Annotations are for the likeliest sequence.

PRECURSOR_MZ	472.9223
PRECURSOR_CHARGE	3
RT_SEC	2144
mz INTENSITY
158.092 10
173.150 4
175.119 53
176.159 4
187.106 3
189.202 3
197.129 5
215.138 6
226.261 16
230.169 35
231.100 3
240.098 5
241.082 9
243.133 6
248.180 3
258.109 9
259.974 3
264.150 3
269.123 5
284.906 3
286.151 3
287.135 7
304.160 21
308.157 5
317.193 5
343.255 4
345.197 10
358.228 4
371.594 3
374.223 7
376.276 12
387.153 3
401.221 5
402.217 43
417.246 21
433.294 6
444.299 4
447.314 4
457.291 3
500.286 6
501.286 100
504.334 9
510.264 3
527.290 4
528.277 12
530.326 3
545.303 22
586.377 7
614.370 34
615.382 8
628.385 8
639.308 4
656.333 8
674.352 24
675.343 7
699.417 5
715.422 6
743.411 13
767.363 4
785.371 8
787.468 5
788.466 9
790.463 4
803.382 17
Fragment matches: {"y1 +R": 175.119, "y2 +E": 304.160, "y3 +I": 417.246, "y4 +Q": 545.303, "y5 +E": 674.352, "y6 +E": 803.382, "b1 +[+229.1629]-D": 345.197, "b2 +G": 402.217, "b3 +V": 501.286, "b4 +L": 614.370, "b5 +E": 743.411, "y1-NH3": 158.092, "y2-H2O": 286.151, "y2-NH3": 287.135, "y4-H2O": 527.290, "y4-NH3": 528.277, "y4-H2O++": 264.150, "y5-H2O": 656.333, "y6-H2O": 785.371, "a2": 374.223, "a4": 586.377, "a5": 715.422, "internal LE-CO": 215.138, "internal EQ-H2O": 240.098, "internal LE": 243.133, "internal EQ": 258.109, "internal EEQ": 387.153, "cleaved tag": 230.169}
Best match: [+229.1629]-DGVLEEQIER, probability 99%
Modifications: a TMT 6/10/11-plex tag on the N-terminus
Calculated monoisotopic mass: 1415.7459 Da
Mass error: -0.6 ppm
Explained intensity: 73%
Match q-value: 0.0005
Organism: Homo sapiens
Precursor neutral mass: 1415.745 Da
Residues the ladder does not order: none

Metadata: The material is from Homo sapiens. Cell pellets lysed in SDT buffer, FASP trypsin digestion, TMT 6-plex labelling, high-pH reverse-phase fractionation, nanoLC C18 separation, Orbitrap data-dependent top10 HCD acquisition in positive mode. Conditions of this sample: strain: SaOS-2; material: osteosarcoma cells; tmt mix: MST4 overexpression and empty vector control, three replicates each. Peptides were produced with trypsin as the protease. Acquired on Orbitrap Fusion with HCD.